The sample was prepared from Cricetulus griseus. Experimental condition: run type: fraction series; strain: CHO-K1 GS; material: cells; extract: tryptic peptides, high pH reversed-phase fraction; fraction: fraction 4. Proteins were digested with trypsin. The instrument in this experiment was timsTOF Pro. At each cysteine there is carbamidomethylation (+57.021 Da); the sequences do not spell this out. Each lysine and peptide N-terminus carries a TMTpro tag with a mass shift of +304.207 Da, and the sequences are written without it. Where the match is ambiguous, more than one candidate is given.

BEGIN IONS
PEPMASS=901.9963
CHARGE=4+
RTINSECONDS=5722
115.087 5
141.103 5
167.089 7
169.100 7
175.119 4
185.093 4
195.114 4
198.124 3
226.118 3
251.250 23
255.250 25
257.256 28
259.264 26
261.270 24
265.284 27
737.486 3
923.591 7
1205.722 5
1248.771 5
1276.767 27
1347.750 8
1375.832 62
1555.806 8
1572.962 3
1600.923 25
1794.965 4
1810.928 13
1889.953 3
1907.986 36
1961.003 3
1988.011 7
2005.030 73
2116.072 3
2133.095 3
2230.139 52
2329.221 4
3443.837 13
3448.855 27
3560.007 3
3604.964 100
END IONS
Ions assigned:
mz,ion
3604.964,p
2005.030,y19
1375.832,b7
2230.139,y21
1907.986,y18
1276.767,b6
1810.928,y17
1555.806,y14
1988.011,y19-17
923.591,b2
1248.771,a6
1205.722,b5
2329.221,y22
185.093,internal PS
175.119,y1
195.114,internal PP
2116.072,y20-17
226.118,internal PQ
2133.095,y20
198.124,internal PQ-28
1889.953,y18-18
Possible sequences:
1. KWPQGAVPQPPPSAPATTEVTTTPERPR [90%]
Precursor mass error: -2.7 ppm | Explained intensity: 62% | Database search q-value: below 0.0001 | Order not shown by the fragments: K1-W2, P3-G5, P12-A14, P15-P27